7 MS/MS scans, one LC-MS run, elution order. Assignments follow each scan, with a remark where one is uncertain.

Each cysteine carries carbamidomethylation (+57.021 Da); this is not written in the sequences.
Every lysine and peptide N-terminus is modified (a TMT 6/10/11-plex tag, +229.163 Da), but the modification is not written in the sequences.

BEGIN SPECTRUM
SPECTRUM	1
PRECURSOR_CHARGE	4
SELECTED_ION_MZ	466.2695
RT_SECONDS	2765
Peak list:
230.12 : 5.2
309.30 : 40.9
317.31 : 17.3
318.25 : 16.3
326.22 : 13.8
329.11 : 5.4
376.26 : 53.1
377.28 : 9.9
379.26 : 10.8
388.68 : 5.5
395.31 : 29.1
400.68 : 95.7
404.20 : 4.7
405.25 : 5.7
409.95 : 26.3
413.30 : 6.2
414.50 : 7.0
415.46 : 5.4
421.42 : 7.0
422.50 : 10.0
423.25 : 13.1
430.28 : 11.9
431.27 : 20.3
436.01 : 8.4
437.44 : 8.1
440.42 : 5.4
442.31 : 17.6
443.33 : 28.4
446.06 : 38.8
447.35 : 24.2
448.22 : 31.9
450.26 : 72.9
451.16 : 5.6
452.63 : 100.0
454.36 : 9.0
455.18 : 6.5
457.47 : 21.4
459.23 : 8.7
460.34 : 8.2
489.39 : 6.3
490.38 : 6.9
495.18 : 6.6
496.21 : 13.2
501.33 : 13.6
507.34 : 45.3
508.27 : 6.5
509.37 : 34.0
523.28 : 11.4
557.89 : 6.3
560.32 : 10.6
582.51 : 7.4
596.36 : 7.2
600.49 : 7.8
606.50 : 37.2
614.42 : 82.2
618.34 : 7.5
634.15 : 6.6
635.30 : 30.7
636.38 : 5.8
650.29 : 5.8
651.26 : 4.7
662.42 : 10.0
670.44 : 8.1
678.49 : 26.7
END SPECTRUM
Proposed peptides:
- VLPGM(+15.99)HHPIQMK (99%)
Modifications: oxidation on M5; Residues whose order the peaks leave open: none
Peak assignments:
m/z 329.11: b1
m/z 376.26: y1
m/z 377.28: y1 13C
m/z 423.25: y5++ or y8+++
m/z 442.31: b2
m/z 452.63: b10+++
m/z 507.34: y2
m/z 508.27: y2 13C
m/z 509.37: b7++
m/z 557.89: b8++
m/z 560.32: y7++
m/z 596.36: b4
m/z 614.42: b9++
m/z 618.34: y3-NH3
m/z 635.30: y3
m/z 636.38: y3 13C
m/z 662.42: y9++
m/z 678.49: b10++

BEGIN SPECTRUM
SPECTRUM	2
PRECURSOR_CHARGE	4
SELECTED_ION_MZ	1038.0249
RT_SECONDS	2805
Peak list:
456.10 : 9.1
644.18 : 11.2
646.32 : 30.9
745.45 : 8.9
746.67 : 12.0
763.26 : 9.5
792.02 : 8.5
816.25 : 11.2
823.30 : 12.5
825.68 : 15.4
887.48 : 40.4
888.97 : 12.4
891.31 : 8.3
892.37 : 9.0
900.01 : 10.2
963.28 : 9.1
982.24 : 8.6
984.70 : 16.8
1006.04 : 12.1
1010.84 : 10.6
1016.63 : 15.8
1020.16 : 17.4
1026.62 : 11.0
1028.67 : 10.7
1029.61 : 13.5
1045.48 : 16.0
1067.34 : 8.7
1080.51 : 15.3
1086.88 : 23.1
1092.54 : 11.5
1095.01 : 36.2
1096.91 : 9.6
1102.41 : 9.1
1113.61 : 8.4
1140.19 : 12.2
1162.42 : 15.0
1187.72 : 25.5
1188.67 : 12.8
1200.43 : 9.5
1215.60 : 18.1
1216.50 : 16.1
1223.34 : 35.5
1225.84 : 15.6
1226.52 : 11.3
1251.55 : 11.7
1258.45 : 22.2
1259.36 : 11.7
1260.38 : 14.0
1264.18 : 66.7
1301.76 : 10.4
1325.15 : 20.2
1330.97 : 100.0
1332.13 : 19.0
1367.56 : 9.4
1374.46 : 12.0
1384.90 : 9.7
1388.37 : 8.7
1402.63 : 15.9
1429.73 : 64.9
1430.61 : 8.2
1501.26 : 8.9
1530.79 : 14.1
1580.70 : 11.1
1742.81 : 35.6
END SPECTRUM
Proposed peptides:
- EPTSSEQGGLEGSGSAAGEGKPALSEEERQEQTK selected as M+1 (70%)
- EPTSSEQ(+0.98)GGLEGSGSAAGEGKPALSEEERQEQTK (10%)
Either deamidation, or the instrument picked a heavier isotope.
Peak assignments, assuming the first:
m/z 456.10: b2
m/z 644.18: b4
m/z 887.48: y21+++ or y13++
m/z 1045.48: b8
m/z 1095.01: y15++
m/z 1102.41: b9
m/z 1140.19: y29+++
m/z 1187.72: y17++
m/z 1215.60: b10
m/z 1216.50: b10 13C
m/z 1223.34: y18++
m/z 1264.18: y33+++
m/z 1330.97: y21++
m/z 1374.46: y22++
m/z 1402.63: y23++
m/z 1501.26: b27++
m/z 1580.70: y27++

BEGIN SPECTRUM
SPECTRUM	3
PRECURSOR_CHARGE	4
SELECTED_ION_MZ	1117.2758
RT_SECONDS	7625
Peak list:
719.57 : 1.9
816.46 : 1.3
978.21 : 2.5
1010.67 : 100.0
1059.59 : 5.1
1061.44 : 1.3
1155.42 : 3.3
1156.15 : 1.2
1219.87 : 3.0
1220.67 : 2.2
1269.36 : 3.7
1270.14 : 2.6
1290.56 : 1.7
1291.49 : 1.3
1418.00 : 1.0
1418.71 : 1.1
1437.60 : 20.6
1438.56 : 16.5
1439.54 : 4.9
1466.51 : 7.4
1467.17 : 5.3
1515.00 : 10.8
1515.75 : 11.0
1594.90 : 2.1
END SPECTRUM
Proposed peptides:
- GQNGDDSSAGGDFPPPAEVEPTPEAELLAQPCHDSEASK selected as M+1 (55%)
Peak assignments:
m/z 816.46: b6
m/z 978.21: y25+++
m/z 1059.59: y27+++
m/z 1061.44: b9
m/z 1155.42: y19++
m/z 1219.87: y20++
m/z 1269.36: y21++
m/z 1290.56: b12
m/z 1291.49: b12 13C
m/z 1437.60: b13
m/z 1438.56: b13 13C
m/z 1466.51: y25++
m/z 1515.00: y26++
m/z 1594.90: b30-H2O++

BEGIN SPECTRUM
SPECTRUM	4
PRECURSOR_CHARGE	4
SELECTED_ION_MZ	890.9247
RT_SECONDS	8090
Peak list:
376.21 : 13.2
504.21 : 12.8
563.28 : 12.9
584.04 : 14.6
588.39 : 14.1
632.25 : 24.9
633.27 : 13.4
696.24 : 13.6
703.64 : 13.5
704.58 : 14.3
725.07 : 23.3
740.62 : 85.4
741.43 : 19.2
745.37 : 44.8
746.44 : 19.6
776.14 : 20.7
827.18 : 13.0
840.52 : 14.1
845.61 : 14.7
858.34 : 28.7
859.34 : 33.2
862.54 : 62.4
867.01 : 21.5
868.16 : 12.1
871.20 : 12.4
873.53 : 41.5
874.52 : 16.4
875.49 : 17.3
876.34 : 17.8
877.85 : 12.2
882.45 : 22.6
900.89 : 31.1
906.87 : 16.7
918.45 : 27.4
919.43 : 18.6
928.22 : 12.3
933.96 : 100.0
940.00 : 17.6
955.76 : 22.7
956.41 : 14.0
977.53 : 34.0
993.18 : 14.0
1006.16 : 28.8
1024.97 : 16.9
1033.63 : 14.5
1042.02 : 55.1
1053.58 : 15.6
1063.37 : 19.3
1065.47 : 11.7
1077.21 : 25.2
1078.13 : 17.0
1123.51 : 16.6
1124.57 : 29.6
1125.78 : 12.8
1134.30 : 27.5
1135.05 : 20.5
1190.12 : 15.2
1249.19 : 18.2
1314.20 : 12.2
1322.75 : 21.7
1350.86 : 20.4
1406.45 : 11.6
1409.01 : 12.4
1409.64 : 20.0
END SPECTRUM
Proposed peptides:
- DSQQTEFTQNAATGLNIS(+79.97)RDETVLQEEAR (50%)
- DSQQTEFTQNAATGLNISRDET(+79.97)VLQEEAR (25%)
These differ only in where the modification sits.
Peak assignments, assuming the first:
m/z 504.21: y4
m/z 632.25: y5
m/z 633.27: y5 13C
m/z 740.62: b11++
m/z 745.37: y6
m/z 746.44: y6 13C
m/z 918.45: b6
m/z 919.43: b6 13C
m/z 955.76: y16++
m/z 1006.16: y17++
m/z 1024.97: b17++
m/z 1065.47: b7
m/z 1077.21: y19++
m/z 1134.30: y20++
m/z 1409.01: b23++

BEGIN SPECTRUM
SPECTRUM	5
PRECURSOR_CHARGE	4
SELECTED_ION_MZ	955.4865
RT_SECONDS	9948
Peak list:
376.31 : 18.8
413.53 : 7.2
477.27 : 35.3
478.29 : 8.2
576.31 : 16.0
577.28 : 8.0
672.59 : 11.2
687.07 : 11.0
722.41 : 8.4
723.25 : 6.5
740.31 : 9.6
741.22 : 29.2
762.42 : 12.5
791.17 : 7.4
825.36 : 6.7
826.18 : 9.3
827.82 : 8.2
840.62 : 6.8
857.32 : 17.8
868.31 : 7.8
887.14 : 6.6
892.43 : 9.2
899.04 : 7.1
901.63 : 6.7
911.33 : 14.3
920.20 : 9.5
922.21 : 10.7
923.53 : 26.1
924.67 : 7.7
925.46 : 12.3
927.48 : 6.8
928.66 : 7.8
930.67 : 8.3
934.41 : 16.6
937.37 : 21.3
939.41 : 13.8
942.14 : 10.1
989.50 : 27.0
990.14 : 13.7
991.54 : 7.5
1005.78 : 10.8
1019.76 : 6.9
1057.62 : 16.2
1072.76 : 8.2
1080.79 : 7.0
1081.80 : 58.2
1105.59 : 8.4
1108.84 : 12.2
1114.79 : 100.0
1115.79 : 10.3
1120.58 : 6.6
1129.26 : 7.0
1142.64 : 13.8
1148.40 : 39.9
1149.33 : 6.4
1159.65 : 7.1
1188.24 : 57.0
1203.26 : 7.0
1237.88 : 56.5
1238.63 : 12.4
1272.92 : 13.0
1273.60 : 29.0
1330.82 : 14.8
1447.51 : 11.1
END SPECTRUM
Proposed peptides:
- TFPNHYSIVTGLYEESHGIVANSM(+15.99)YDAVTK selected as M+1 (98%)
Modifications: oxidation on M24; Residues whose order the peaks leave open: T1-Y6, S7-I19, S23-M24, D26-A27
Peak assignments:
m/z 376.31: y1
m/z 477.27: y2
m/z 576.31: y3
m/z 577.28: y3 13C
m/z 722.41: y11++
m/z 762.42: y5
m/z 925.46: y6
m/z 989.50: b6
m/z 1081.80: b27+++ or y27+++
m/z 1148.40: b29+++
m/z 1159.65: y8
m/z 1188.24: b19++
m/z 1237.88: b20++
m/z 1273.60: y9
m/z 1447.51: b24++

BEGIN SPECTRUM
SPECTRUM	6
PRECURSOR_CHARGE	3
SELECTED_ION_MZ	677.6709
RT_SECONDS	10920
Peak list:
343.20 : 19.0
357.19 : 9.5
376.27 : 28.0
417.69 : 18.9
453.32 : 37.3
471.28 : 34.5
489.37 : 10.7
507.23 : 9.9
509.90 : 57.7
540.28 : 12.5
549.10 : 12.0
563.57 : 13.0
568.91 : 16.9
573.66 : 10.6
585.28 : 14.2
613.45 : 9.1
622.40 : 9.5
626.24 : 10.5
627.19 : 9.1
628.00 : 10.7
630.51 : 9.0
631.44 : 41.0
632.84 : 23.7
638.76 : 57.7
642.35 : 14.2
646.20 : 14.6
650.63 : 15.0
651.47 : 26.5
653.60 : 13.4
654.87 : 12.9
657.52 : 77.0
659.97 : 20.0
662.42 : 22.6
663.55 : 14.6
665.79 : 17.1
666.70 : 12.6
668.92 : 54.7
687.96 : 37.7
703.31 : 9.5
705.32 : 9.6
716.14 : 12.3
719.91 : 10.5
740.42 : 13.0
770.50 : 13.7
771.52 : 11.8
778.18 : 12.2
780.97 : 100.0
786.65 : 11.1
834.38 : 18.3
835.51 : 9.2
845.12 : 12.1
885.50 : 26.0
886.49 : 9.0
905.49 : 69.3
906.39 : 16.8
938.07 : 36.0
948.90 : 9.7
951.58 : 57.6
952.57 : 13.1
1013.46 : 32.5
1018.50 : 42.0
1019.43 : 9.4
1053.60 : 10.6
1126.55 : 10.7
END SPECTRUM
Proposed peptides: not identified

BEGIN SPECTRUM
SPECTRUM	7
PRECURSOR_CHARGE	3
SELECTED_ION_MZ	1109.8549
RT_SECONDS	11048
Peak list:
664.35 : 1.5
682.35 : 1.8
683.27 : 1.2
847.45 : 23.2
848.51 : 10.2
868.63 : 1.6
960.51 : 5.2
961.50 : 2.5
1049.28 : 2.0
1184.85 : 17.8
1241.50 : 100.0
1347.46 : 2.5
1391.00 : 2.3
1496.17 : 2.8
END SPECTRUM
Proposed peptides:
- IENDQQHQAAELECEEDVIPDSPITAF (90%)
Modifications: only the fixed ones; Peptide ends: one end was not made by the enzyme; Residues whose order the peaks leave open: I1-V18, P20-S22, P23-I24, T25-F27
Peak assignments:
m/z 847.45: y8
m/z 848.51: y8 13C
m/z 960.51: y9
m/z 961.50: y9 13C
m/z 1184.85: b18++
m/z 1241.50: b19++
m/z 1391.00: b22++
m/z 1496.17: b24++

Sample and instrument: Species: Homo sapiens. Conditions of this sample: run type: fraction series; strain: Jurkat; material: cells; health: T-cell acute lymphoblastic leukemia cell line; time: 4 hours; tmt channels: vehicle (DMSO) x3, ALV1 1 µM, ALV2 1 µM; fraction: 2. The digesting enzyme was trypsin. The peptide ions were fragmented by CID; the mass spectrometer was Orbitrap Fusion Lumos. Low-resolution MS/MS; allow 0.5 m/z on fragment masses.